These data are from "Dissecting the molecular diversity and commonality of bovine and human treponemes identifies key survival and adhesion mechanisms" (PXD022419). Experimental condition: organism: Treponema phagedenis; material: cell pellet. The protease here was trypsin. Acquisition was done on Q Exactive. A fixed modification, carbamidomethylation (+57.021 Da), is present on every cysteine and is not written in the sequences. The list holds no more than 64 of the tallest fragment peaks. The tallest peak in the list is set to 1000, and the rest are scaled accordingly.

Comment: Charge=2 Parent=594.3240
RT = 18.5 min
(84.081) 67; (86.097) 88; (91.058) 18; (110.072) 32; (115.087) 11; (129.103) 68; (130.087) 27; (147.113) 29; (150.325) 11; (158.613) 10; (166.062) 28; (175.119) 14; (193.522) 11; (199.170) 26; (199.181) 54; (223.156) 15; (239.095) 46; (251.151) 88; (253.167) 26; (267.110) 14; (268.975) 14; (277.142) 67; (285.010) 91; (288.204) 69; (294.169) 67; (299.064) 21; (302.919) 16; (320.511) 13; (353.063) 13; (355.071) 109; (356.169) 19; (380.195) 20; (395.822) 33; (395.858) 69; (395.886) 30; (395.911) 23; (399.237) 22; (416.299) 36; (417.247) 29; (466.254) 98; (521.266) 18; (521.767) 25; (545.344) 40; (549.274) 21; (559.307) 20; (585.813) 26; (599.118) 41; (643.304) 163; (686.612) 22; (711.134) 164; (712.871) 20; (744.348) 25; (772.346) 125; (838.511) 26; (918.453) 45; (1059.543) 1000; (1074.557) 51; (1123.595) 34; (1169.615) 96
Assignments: y1 (147.113), y3 (416.299), y4 (545.344), y7 (918.453), y8 (1074.557), b3 (399.237), b5 (643.304), b6 (772.346), b8 2+ (521.266), y1-H2O (129.103), y1-NH3 (130.087), b2-NH3 (253.167), prec-NH3 2+ (585.813), immonium K-NH3 (84.081), immonium L/I (86.097)
Likeliest peptide: LREEDELRK
How sure: 99%
Elemental formula: C49H86N16O18
Theoretical neutral mass: 1186.6306 Da
Intensity explained: 24%
Cleavages seen: 6 of 8
Protein match: Flagellar M-ring protein (fliF, A0A0B7GQF1)
Neutral mass: 1186.633 Da